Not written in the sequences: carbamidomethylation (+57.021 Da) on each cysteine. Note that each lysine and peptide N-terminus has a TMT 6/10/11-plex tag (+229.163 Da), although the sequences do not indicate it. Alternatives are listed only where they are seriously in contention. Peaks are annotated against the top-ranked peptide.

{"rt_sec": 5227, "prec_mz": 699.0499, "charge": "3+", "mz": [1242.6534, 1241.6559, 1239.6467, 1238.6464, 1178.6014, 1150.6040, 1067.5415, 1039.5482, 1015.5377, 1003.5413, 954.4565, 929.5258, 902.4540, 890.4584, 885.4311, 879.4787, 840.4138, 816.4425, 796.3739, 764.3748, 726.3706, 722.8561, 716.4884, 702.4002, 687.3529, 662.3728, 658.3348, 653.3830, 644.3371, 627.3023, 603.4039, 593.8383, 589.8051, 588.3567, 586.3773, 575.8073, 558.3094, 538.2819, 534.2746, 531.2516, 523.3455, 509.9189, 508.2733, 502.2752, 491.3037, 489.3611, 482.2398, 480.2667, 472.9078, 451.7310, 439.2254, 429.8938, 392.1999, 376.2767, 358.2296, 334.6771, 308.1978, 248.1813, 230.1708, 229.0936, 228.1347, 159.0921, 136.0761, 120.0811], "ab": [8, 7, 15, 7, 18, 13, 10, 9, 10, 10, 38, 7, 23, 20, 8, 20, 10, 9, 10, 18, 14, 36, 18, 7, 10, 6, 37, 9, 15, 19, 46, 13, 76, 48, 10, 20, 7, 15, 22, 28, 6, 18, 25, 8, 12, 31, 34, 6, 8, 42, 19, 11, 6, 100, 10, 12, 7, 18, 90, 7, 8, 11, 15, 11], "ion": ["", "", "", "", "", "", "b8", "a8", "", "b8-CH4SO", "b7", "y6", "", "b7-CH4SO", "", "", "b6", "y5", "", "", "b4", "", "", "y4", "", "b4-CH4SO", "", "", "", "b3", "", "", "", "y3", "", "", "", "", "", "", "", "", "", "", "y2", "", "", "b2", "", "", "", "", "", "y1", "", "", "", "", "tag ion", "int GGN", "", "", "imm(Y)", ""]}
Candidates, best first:
* YSM(ox)VGGNLVINNPDK: 0.99
Modifications: oxidation on M3
Formula: C86[13C]8H153N21[15N]2O28S
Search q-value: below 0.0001
Protein: Contactin-1 (Cntn1, P12960)
Position in protein: 91-105
Residues whose order the peaks leave open: Y1-S2
Further peaks fit a co-eluting peptide: TREGNDLYHEM(ox)IESGVINLK, 4+, precursor 698.87. Ions: y2 = 489.3611, y3 = 603.4039, y4 = 716.4884, b6 = 902.4540, b7 = 1015.5377, b8 = 1178.6014

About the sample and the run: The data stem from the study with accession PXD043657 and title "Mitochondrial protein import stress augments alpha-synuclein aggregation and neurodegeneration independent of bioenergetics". Origin (species): Mus musculus. Sample details: material: spinal cord, Triton X-100 insoluble fraction; extract: 0.5% Triton X-100 insoluble fraction. The protein sample was treated with trypsin for digestion. The data come from Orbitrap Fusion Lumos.